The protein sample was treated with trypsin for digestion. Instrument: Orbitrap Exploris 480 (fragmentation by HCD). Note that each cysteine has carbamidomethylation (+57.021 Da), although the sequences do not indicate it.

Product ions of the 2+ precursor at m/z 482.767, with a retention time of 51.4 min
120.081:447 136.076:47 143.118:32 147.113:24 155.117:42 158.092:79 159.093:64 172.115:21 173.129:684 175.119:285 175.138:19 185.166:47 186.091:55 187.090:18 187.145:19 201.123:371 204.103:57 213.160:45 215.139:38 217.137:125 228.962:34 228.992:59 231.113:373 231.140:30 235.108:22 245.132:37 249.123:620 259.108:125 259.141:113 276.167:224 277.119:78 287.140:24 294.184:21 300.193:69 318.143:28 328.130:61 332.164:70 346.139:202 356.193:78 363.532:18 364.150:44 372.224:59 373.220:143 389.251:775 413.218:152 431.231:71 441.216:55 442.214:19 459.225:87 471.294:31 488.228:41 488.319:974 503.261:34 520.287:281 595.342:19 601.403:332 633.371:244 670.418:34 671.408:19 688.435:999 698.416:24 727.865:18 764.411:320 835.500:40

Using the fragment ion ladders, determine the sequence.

The precursor, m/z 482.767 with charge state 2+, has neutral mass 963.519 Da.

y series, C-terminal end first, starting from the mass of water plus a proton (19.018):
y1 175.119: +156.101 = R
y2 276.167: +101.048 = T
y3 373.220: +97.053 = P
y4 520.287: +147.067 = F
y5 633.371: +113.084 = L/I
y6 764.411: +131.040 = M
Going from the last y ion to the whole peptide (MH+): 200.12 = a mass that would fit L/I + S, or T + V

b ladder, starting at 1.007 for a proton, read from the N-terminus:
b2 201.123: +200.116 = a mass that would fit L/I + S, or T + V
b3 332.164: +131.041 = M

Combined: [200.116]MLFPTR. These steps give only the mass of each gap. L is written for L/I.

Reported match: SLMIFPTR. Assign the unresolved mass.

200.116: SL, 200.116 by calculation
Calculated mass 963.521 Da; observed 963.519 Da.

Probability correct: 99%
Assigned peaks:
173.129 a2
120.081 F immonium
201.123 b2
764.411 y6
175.119 y1
520.287 y4
633.371 y5
276.167 y2
373.220 y3
259.141 y2-NH3
158.092 y1-NH3
356.193 y3-NH3
332.164 b3
503.261 y4-NH3